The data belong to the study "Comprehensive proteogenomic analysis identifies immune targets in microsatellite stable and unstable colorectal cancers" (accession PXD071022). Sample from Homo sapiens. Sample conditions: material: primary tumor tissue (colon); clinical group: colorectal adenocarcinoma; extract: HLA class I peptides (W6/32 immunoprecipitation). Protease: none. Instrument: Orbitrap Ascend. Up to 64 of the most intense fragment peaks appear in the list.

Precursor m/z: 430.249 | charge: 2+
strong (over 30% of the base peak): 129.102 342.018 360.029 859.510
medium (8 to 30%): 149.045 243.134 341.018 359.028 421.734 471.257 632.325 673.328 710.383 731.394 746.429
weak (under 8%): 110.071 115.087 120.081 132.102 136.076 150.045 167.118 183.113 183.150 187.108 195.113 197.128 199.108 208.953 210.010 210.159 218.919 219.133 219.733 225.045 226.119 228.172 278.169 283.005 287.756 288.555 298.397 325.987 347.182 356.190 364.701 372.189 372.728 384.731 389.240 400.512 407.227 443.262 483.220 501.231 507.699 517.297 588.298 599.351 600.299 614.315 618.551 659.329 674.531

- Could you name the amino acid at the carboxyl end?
  It is leucine or isoleucine (L/I).

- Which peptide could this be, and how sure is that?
  KVDGAKEL (high, 99%)

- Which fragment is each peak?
  132.10 -> y1; 210.16 -> b2-H2O; 228.17 -> b2; 243.13 -> y2-H2O; 356.19 -> b7-NH3++; 364.70 -> b7++; 389.24 -> y3; 421.73 -> precursor-NH3++; 443.26 -> a5; 471.26 -> b5; 517.30 -> y5; 599.35 -> b6; 614.32 -> y6-H2O; 632.33 -> y6; 710.38 -> b7-H2O; 731.39 -> y7

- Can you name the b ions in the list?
  b2, b5, b6 and b7.

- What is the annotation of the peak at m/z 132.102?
  The m/z 132.102 peak is y1, meaning the last residue (L), charge 1+.

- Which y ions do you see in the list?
  y1, y3, y5, y6 and y7.